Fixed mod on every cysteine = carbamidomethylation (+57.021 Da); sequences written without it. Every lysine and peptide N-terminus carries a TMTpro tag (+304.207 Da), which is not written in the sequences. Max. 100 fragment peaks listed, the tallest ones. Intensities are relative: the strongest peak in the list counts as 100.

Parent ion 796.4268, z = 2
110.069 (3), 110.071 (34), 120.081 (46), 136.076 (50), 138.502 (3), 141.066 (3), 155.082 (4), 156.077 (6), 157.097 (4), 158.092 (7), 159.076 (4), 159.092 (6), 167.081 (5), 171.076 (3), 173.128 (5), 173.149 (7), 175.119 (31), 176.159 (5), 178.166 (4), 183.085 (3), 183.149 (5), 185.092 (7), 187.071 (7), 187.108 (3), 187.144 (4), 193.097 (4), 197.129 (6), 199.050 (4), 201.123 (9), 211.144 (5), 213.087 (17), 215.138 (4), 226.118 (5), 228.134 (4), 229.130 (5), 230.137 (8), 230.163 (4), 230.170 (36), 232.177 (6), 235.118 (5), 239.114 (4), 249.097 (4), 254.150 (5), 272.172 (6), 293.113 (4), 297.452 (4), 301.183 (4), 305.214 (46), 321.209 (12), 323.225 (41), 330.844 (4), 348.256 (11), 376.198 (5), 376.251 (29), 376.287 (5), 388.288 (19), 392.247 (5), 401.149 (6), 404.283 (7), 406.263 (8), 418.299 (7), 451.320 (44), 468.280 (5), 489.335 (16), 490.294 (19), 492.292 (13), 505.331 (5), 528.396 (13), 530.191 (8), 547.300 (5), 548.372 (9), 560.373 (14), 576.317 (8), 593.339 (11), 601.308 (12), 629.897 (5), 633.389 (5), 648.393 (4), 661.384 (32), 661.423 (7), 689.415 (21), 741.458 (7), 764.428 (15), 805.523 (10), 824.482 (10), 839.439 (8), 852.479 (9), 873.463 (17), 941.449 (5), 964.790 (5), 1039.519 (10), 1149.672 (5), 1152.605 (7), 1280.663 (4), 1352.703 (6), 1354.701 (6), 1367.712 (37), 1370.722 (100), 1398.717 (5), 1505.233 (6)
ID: ALAEYM(ox)TVFAR
Match confidence: secure, 99%
Modifications: oxidation on M6 | Calculated monoisotopic mass: 1590.8401 Da | Share of listed intensity explained: 33% | Bonds covered: 8 of 10 | Precursor neutral mass: 1590.839 Da | Residues the ladder does not order: V8-A10
Labelled peaks:
120.081  immonium F
136.076  immonium Y
158.092  y1-NH3
175.119  y1
229.130  y2-NH3
305.214  intact tag
348.256  a1
376.198  y3-NH3
376.251  b1
489.335  b2
492.292  y4
560.373  b3
576.317  y5-NH3
593.339  y5
661.423  a4
689.415  b4
764.428  p-CH4SO++
824.482  a5
839.439  y7-CH4SO
852.479  b5
1039.519  y9-CH4SO
1152.605  y10-CH4SO

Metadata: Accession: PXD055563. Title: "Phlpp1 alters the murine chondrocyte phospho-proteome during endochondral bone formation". Derived from Mus musculus. The sample: material: chondrocytes; extract: total protein (unenriched); fraction: 08. Proteolysis: trypsin. Spectra were acquired on Orbitrap Fusion Lumos.